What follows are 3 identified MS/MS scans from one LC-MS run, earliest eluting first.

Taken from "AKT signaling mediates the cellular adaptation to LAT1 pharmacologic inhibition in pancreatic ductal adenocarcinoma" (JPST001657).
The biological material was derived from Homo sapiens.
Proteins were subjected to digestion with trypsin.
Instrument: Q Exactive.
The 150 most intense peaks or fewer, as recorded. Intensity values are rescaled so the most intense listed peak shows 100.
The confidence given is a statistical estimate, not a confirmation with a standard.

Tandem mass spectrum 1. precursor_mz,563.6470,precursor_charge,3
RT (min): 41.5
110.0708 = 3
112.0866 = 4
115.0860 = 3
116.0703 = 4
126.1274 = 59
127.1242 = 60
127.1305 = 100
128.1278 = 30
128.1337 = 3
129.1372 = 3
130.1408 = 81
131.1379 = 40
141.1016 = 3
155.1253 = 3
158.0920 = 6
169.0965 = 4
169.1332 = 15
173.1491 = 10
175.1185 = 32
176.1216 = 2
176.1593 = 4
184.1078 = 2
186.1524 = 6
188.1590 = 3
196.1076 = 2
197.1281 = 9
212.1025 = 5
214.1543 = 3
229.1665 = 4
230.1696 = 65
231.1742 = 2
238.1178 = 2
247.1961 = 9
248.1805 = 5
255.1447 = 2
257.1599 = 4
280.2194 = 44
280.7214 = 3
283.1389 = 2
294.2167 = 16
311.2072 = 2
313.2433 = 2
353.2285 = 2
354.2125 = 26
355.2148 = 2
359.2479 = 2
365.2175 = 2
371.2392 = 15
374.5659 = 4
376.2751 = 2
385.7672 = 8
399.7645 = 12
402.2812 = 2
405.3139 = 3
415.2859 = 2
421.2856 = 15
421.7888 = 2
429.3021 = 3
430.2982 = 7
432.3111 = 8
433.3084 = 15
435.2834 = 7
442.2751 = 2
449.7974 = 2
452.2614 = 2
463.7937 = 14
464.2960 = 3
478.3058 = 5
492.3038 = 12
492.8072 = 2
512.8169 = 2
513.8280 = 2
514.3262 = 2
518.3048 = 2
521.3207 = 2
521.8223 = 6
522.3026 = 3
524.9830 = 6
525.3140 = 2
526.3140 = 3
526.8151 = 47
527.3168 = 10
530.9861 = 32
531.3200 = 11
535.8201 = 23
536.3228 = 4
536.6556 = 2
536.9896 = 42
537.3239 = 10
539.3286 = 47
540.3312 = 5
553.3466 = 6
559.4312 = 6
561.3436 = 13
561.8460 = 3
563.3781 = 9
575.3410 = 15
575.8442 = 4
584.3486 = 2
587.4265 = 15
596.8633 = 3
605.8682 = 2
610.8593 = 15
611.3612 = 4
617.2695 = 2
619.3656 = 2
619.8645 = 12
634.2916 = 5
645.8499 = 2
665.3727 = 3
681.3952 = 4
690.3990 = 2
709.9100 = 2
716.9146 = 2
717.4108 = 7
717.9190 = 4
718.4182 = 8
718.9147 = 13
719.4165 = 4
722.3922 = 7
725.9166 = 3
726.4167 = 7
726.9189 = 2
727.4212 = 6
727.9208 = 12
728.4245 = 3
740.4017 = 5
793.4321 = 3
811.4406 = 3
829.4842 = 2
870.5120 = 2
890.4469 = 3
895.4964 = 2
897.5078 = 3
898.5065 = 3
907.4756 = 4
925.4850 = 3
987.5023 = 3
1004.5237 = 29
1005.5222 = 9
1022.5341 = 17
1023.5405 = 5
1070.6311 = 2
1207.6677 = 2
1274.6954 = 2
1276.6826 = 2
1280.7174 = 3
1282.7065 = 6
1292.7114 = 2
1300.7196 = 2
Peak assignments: 175.1185 y1 +R | 371.2392 y3 +PV | 442.2751 y4 +A | 539.3286 y5 +P | 587.4265 b1 +[TMT6plex]-K[TMT6plex] | 294.2167 b1^2 | 399.7645 b3^2 +PN | 435.2834 b4^2 +A | 463.7937 b5^2 +G | 492.3038 b6^2 +G | 158.0920 y1-NH3 | 257.1599 y2-NH3 | 353.2285 y3-H2O | 354.2125 y3-NH3 | 522.3026 y5-NH3 | 665.3727 y7-H3PO4 | 722.3922 y8-H3PO4 | 793.4321 y9-H3PO4 | 907.4756 y10-H3PO4 | 1004.5237 y11-H3PO4 | 526.8151 b7-H3PO4^2 | 575.3410 b8-H3PO4^2 | 610.8593 b9-H3PO4^2 | 559.4312 a1 | 530.9861 prec-H3PO4^3 | 141.1016 internal PA-CO | 169.0965 internal PA | 169.1332 internal PV-CO | 184.1078 internal PN-CO | 197.1281 internal PV | 212.1025 internal PN | 283.1389 internal PNA | 365.2175 internal PAPV | 112.0866 R-NH3 immonium | 230.1696 whole tag | 126.1274 reporter | 127.1242 reporter | 127.1305 reporter | 128.1278 reporter | 128.1337 reporter | 129.1372 reporter | 130.1408 reporter | 131.1379 reporter | 176.1216 y1 M+1 | 231.1742 whole tag M+1 | 355.2148 y3-NH3 M+1 | 464.2960 b5^2 M+1 | 492.8072 b6^2 M+1 | 527.3168 b7-H3PO4^2 M+1 | 531.3200 prec-H3PO4^3 M+1 | 540.3312 y5 M+1 | 575.8442 b8-H3PO4^2 M+1 | 611.3612 b9-H3PO4^2 M+1 | 1005.5222 y11-H3PO4 M+1
Top candidate: [TMT6plex]-K[TMT6plex]PNAGGS[Phospho]PAPVR (0.99)
Mods: a TMT 6/10/11-plex tag on the N-terminus, a TMT 6/10/11-plex tag on K1 and phosphorylation on S7; Elemental formula: C65[13C]8H124N19[15N]2O22P; Calculated monoisotopic mass: 1687.9177 Da; Explained intensity: 64%; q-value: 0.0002; Source protein: MAP7 domain-containing protein 1 (MAP7D1, Q3KQU3)

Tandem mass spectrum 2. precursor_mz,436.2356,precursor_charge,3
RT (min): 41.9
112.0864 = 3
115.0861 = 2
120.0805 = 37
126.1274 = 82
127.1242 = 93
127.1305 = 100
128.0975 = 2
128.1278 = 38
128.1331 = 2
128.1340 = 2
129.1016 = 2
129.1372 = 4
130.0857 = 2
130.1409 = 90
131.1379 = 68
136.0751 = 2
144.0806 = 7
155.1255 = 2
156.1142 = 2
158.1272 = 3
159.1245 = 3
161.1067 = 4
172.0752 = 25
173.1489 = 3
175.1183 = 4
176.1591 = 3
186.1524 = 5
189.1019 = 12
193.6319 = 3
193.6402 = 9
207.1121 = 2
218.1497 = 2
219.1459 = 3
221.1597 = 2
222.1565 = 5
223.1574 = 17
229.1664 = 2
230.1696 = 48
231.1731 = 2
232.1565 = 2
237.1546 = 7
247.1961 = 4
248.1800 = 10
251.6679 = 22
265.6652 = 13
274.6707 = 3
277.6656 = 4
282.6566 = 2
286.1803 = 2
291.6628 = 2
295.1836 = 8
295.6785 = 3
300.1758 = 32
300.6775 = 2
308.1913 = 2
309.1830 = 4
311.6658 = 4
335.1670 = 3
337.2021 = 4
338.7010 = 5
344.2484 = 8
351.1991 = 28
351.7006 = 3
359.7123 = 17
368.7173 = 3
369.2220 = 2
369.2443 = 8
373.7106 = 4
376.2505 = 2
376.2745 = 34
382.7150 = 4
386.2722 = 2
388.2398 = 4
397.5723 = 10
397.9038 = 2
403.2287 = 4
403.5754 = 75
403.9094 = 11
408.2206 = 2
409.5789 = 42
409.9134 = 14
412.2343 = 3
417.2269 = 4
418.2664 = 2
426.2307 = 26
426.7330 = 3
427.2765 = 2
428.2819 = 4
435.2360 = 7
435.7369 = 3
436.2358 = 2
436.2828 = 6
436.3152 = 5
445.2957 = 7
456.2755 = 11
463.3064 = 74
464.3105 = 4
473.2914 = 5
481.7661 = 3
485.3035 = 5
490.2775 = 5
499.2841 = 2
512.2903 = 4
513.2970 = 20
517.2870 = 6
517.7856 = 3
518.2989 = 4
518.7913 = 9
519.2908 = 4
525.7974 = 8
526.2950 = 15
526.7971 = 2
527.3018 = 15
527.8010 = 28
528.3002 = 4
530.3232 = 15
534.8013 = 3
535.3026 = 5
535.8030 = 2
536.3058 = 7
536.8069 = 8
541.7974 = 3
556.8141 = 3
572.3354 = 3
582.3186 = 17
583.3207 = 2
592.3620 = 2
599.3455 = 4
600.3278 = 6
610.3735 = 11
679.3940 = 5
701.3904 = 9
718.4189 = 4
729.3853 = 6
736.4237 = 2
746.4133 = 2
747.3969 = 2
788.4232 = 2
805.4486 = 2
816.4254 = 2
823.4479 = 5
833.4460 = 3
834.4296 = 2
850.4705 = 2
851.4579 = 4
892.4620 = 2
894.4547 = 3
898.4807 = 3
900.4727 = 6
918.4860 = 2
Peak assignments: 376.2745 y1 +K[TMT6plex] | 463.3064 y2 +S | 232.1565 y2^2 | 610.3735 y3 +F | 386.2722 b1 +[TMT6plex]-R | 193.6402 b1^2 | 237.1546 b2^2 +S | 530.3232 b3 +G | 265.6652 b3^2 | 445.2957 y2-H2O | 592.3620 y3-H2O | 679.3940 y4-H3PO4 | 736.4237 y5-H3PO4 | 823.4479 y6-H3PO4 | 456.2755 b2-NH3 | 513.2970 b3-NH3 | 599.3455 b4-H3PO4 | 300.1758 b4-H3PO4^2 | 746.4133 b5-H3PO4 | 373.7106 b5-H3PO4^2 | 833.4460 b6-H3PO4 | 417.2269 b6-H3PO4^2 | 403.5754 prec-H3PO4^3 | 436.2358 prec^3 | 112.0864 R-NH3 immonium | 120.0805 F immonium | 230.1696 whole tag | 126.1274 reporter | 127.1242 reporter | 127.1305 reporter | 128.1278 reporter | 128.1331 reporter | 128.1340 reporter | 129.1372 reporter | 130.1409 reporter | 131.1379 reporter | 231.1731 whole tag M+1 | 300.6775 b4-H3PO4^2 M+1 | 403.9094 prec-H3PO4^3 M+1 | 464.3105 y2 M+1
Top candidate: [TMT6plex]-RSGS[Phospho]FSK[TMT6plex] (0.99)
Mods: a TMT 6/10/11-plex tag on the N-terminus, phosphorylation on S4 and a TMT 6/10/11-plex tag on K7; Elemental formula: C48[13C]8H94N13[15N]2O18P; Calculated monoisotopic mass: 1305.6848 Da; Explained intensity: 59%; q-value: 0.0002

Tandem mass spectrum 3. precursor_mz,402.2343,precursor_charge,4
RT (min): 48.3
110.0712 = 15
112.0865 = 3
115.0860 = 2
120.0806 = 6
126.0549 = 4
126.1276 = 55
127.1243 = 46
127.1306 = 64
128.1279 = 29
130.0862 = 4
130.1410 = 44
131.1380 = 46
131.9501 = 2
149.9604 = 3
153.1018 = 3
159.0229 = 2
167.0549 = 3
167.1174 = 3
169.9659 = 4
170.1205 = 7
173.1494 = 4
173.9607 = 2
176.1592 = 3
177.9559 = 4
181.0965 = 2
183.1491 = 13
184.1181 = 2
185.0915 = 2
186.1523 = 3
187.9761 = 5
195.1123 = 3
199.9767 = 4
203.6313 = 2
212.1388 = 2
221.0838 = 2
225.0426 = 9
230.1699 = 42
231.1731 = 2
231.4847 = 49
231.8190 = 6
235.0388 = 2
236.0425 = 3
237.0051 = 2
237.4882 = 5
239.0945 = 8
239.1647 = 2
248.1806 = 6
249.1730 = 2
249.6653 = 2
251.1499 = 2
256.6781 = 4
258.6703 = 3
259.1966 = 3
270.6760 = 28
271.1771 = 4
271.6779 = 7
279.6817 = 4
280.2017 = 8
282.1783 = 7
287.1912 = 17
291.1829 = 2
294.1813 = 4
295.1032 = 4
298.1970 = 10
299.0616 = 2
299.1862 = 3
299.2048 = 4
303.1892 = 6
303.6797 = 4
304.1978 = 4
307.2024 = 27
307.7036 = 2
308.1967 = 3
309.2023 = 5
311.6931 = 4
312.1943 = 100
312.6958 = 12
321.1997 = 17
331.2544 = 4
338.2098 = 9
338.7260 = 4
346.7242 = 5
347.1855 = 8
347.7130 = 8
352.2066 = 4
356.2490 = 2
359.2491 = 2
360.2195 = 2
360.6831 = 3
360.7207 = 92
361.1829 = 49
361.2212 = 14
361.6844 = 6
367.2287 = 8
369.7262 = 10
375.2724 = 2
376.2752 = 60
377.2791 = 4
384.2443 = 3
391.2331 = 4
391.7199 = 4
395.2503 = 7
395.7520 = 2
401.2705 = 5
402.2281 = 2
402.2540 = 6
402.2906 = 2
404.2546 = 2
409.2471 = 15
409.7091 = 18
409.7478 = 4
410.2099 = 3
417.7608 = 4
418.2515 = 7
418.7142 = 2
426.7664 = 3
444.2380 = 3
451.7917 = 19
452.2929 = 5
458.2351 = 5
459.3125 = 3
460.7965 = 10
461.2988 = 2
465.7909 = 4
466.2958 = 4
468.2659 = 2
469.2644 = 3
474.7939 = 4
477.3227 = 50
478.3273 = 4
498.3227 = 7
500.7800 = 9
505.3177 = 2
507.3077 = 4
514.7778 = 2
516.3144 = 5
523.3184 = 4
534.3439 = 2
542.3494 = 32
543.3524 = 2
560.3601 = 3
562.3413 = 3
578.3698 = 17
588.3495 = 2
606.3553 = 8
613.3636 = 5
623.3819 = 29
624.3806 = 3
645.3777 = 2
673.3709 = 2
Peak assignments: 376.2752 y1 +K[TMT6plex] | 477.3227 y2 +T | 239.1647 y2^2 | 578.3698 y3 +T | 287.1912 b1 +[TMT6plex]-G | 384.2443 b2 +P | 270.6760 b3^2 +R | 361.1829 b4^2 +T[Phospho] | 409.7091 b5^2 +P | 458.2351 b6^2 +P | 514.7778 b7^2 +I | 359.2491 y1-NH3 | 459.3125 y2-H2O | 560.3601 y3-H2O | 523.3184 b3-NH3 | 623.3819 b4-H3PO4 | 312.1943 b4-H3PO4^2 | 360.7207 b5-H3PO4^2 | 409.2471 b6-H3PO4^2 | 465.7909 b7-H3PO4^2 | 516.3144 b8-H3PO4^2 | 259.1966 a1 | 356.2490 a2 | 167.1174 internal PP-CO | 195.1123 internal PP | 308.1967 internal PPI | 112.0865 R-NH3 immonium | 230.1699 whole tag | 126.1276 reporter | 127.1243 reporter | 127.1306 reporter | 128.1279 reporter | 130.1410 reporter | 131.1380 reporter | 231.1731 whole tag M+1 | 271.1771 b3^2 M+1 | 312.6958 b4-H3PO4^2 M+1 | 361.2212 b5-H3PO4^2 M+1 | 361.6844 b4^2 M+1 | 377.2791 y1 M+1 | 409.7478 b6-H3PO4^2 M+1 | 410.2099 b5^2 M+1 | 466.2958 b7-H3PO4^2 M+1 | 478.3273 y2 M+1 | 624.3806 b4-H3PO4 M+1
Top candidate: [TMT6plex]-GPRT[Phospho]PPITTK[TMT6plex] (0.99)
Mods: a TMT 6/10/11-plex tag on the N-terminus, phosphorylation on T4 and a TMT 6/10/11-plex tag on K10; Elemental formula: C63[13C]8H123N16[15N]2O21P; Calculated monoisotopic mass: 1604.9057 Da; Explained intensity: 61%; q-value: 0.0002; Source protein: Zinc finger CCCH domain-containing protein 13 (ZC3H13, Q5T200)